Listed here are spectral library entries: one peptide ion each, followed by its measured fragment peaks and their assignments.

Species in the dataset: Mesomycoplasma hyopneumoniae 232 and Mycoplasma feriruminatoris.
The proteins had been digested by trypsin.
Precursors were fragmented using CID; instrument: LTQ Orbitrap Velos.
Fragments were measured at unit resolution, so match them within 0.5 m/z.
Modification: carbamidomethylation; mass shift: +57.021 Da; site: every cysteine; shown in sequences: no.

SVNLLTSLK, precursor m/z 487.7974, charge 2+
159.07 18 a2
187.06 15 b2
200.14 2
228.11 2
260.19 2
301.18 10 b3
302.17 1
341.32 1
347.26 13 y3
348.30 1
377.48 2
386.26 8
387.32 1
394.88 8 y7++
396.22 3 b4-H2O
397.32 2
410.50 1
414.27 11 b4
415.28 2 b4 isotope
417.39 1
444.35 2
448.33 28 y4
449.40 7 y4 isotope
455.61 1
499.47 1
509.33 5 b5-H2O
510.37 3
527.46 6 b5
528.47 2 b5 isotope
530.28 3
543.24 1
561.42 38 y5
562.40 9 y5 isotope
592.36 2
593.41 1
610.42 3 b6-H2O
611.49 2
614.46 2
628.42 5 b6
629.51 1 b6 isotope
643.50 2
674.52 17 y6
675.51 5 y6 isotope
770.70 2
771.55 6 y7-NH3
772.56 2 y7-NH3 isotope
788.53 100 y7
789.54 34 y7 isotope
810.62 1
811.62 2
828.58 1
898.68 1
Confidence: confident

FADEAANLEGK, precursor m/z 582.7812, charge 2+
191.07 15 a2
204.05 10 y2
217.10 3
219.07 23 b2
228.14 5
245.06 12
315.15 10 y3-H2O
316.16 12 b3-H2O or y3-NH3
333.15 11 y3
334.14 27 b3
335.16 5
387.19 6
400.20 3
401.22 4
435.12 8 a4
445.19 5 b4-H2O
446.25 22 y4
458.24 4
463.14 20 b4
464.41 3
471.34 3
473.67 4 y9++
489.17 5
498.26 3
506.27 4
509.61 4
514.40 6
516.14 8 b5-H2O
517.26 4 b5-H2O isotope
534.17 21 b5
535.35 4 b5 isotope
543.22 11 y5-NH3
551.36 3
555.54 3
605.34 8 b6
631.34 95 y6
632.34 24 y6 isotope
695.35 4
700.38 4
702.37 84 y7
703.46 24 y7 isotope
719.36 6 b7
734.46 6
765.45 4
814.46 3
815.42 7 b8-NH3
831.43 29 y8
832.48 15 y8 isotope
919.45 9
926.40 4
928.42 8 y9-H2O
929.53 4 y9-H2O isotope
934.60 7
935.56 14
936.59 5
943.69 5
944.42 10 b9-NH3
945.55 4 b9-NH3 isotope
946.44 100 y9
947.43 47 y9 isotope
961.40 13 b9
962.45 6 b9 isotope
1017.45 13 y10
1018.44 8 b10
Confidence: confident

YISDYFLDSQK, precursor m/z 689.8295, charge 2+
249.09 24 a2
250.11 3
277.08 12 b2
278.16 1
362.13 6 y3
364.23 3 b3
395.19 1
459.24 1
461.27 2 b4-H2O
477.19 11 y4
478.25 2 y4 isotope
479.23 2 b4
529.17 4
542.60 1
590.30 13 y5
591.26 4 y5 isotope
597.37 1
599.56 1
608.40 3 y10++
613.41 2
614.30 2 a5
624.25 2 b5-H2O
638.27 1
642.25 4 b5
646.57 2
658.29 1
737.39 22 y6
738.37 8 y6 isotope
761.48 1
770.78 2
771.46 2
789.31 4 b6
790.34 1 b6 isotope
853.36 1
884.48 2
885.47 1
900.51 14 y7
901.40 6 y7 isotope
902.40 4 b7
903.52 1 b7 isotope
1015.39 8 y8
1016.39 3 y8 isotope
1017.47 4 b8
1018.51 2 b8 isotope
1084.49 4 y9-H2O
1085.57 3 y9-H2O isotope
1102.51 100 y9
1103.49 47 y9 isotope
1104.31 2
1215.61 2 y10
1216.66 1 y10 isotope
1232.77 1
Confidence: confident

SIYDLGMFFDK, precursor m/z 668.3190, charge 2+
201.06 9 b2
262.12 5 y2
279.10 5
319.26 3
346.11 3 b3-H2O
358.16 4
364.11 4 b3
392.22 4 y3-NH3
409.24 16 y3
411.19 3
444.24 3
461.23 16 b4-H2O
468.61 3
479.20 10 b4
480.24 3 b4 isotope
546.32 7
547.32 3
555.23 3
556.30 30 y4
557.33 7 y4 isotope
559.53 3
564.25 10 a5
568.35 62 y9++
574.42 11 b5-H2O
575.27 4 b5-H2O isotope
587.60 3
592.30 18 b5
593.36 4 b5 isotope
602.56 3
603.64 3
621.52 4
630.01 3
631.33 9 b6-H2O
632.82 4
637.14 4
641.77 3
687.35 20 y5
688.41 5 y5 isotope
704.21 4
734.29 3
744.35 100 y6
745.37 31 y6 isotope
746.36 3
762.34 4 b7-H2O
780.48 11 b7
789.27 3
804.46 4
805.47 5
814.58 3
823.95 3
857.51 38 y7
858.53 11 y7 isotope
905.73 4
909.43 5 b8-H2O
927.55 5 b8
928.47 4
972.45 28 y8
973.46 11 y8 isotope
976.65 3
977.56 4
1117.54 3 y9-H2O
1135.54 92 y9
1136.53 48 y9 isotope
1189.70 4
Confidence: confident